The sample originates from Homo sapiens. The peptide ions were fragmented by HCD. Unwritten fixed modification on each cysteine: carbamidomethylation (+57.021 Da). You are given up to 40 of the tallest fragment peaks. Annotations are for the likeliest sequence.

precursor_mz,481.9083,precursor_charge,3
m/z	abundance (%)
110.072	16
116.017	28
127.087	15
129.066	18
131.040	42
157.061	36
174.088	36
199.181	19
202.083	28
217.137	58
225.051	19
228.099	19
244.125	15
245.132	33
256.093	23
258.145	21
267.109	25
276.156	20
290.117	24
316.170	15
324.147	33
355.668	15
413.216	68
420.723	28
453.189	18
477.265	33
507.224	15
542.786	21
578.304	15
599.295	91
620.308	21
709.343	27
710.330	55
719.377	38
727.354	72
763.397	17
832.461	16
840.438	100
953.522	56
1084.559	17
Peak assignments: 840.44 y6, 599.30 y4, 727.35 y5, 413.22 y3, 217.14 internal-ML-CO, 953.52 y7, 710.33 y5-NH3, 174.09 a2, 324.15 internal-WH, 477.27 y7²⁺, 245.13 internal-ML, 420.72 y6²⁺, 202.08 b2, 709.34 y5-H2O, 267.11 internal-HE, 290.12 internal-SAM, 258.15 y2-H2O, 542.79 y8²⁺, 276.16 y2, 453.19 internal-WHE, 1084.56 y8, 110.07 H immonium, 355.67 y5-NH3²⁺, 316.17 internal-AML, 578.30 y9²⁺
Likeliest peptide: NSSAMLLQWHEK (0.99)
PTMs: none; Molecular formula: C63H98N18O19S; Monoisotopic mass: 1442.6976 Da; Bond coverage: 9 of 11; Neutral mass: 1442.703 Da; Residues the ladder does not order: N1-S2, E11-K12